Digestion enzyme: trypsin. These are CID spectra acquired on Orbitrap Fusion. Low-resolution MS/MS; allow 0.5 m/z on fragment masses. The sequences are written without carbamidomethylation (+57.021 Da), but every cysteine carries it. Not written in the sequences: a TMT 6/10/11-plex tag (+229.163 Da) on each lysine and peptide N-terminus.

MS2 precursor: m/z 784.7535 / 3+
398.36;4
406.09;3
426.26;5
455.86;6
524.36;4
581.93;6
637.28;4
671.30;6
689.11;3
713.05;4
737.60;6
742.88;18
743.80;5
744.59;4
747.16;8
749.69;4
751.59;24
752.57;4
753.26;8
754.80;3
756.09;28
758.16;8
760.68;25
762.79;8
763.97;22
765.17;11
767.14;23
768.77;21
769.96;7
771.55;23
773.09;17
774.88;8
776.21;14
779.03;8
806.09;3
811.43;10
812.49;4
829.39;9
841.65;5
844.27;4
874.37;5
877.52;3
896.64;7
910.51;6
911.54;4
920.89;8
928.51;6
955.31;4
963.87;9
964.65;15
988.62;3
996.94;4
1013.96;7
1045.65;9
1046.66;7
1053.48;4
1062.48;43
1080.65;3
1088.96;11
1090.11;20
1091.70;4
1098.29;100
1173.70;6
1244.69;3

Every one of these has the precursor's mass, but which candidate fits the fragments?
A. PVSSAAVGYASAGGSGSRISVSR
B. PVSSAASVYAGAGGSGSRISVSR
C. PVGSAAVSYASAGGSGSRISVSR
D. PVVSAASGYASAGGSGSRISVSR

PVSSAASVYAGAGGSGSRISVSR, option B. Count of matched b and y ions: 13 for A, 17 for B, 9 for C and 10 for D.

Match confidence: near certain, 99%
Annotated peaks:
- 1062.48: y11
- 713.05: y15 2+
- 762.79: y16 2+
- 806.09: y17 2+
- 920.89: y20 2+
- 963.87: y21 2+
- 426.26: b2
- 671.30: b5
- 829.39: b7
- 928.51: b8
- 1091.70: b9
- 774.88: b16 2+
- 896.64: b18 2+
- 811.43: b7-H2O
- 910.51: b8-H2O
- 812.49: b7-H2O M+1
- 911.54: b8-H2O M+1